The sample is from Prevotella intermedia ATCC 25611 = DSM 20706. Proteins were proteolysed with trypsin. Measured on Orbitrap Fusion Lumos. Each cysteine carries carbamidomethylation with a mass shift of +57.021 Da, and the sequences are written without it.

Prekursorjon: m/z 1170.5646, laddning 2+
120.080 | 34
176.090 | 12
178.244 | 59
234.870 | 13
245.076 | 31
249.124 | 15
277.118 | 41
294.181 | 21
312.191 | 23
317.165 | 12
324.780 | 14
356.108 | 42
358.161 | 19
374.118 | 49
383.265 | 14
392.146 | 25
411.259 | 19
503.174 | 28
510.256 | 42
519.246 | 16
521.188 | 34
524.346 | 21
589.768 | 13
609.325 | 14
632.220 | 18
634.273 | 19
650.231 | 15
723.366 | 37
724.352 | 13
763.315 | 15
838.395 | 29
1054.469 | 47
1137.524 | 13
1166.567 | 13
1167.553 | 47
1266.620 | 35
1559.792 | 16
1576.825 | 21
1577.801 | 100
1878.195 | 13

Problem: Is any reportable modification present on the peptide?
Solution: Reportable modification: yes; formylation on S15.

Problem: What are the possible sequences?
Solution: EDEFELPTLVLSENS(+27.99)VTFDK
Reliability: fairly confident

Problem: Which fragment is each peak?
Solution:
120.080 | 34 Imm-F
176.090 | 12 ?
178.244 | 59 ?
234.870 | 13 ?
245.076 | 31 b2
249.124 | 15 internal TF
277.118 | 41 internal EF
294.181 | 21 internal LPT-H2O
312.191 | 23 internal LPT
317.165 | 12 ?
324.780 | 14 ?
356.108 | 42 b3-H2O
358.161 | 19 ?
374.118 | 49 b3
383.265 | 14 ?
392.146 | 25 internal DEF
411.259 | 19 internal PTLV
503.174 | 28 b4-H2O
510.256 | 42 y4
519.246 | 16 internal EFEL
521.188 | 34 b4
524.346 | 21 internal PTLVL
589.768 | 13 ?
609.325 | 14 y5
632.220 | 18 b5-H2O
634.273 | 19 ?
650.231 | 15 b5
723.366 | 37 ?
724.352 | 13 y6
763.315 | 15 b6
838.395 | 29 y7
1054.469 | 47 y9
1137.524 | 13 ?
1166.567 | 13 ?
1167.553 | 47 y10
1266.620 | 35 y11
1559.792 | 16 y14-H2O
1576.825 | 21 ?
1577.801 | 100 y14
1878.195 | 13 ?

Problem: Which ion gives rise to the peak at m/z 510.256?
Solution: At m/z 510.256: y4, corresponding to the last 4 residues (TFDK), charge 1+.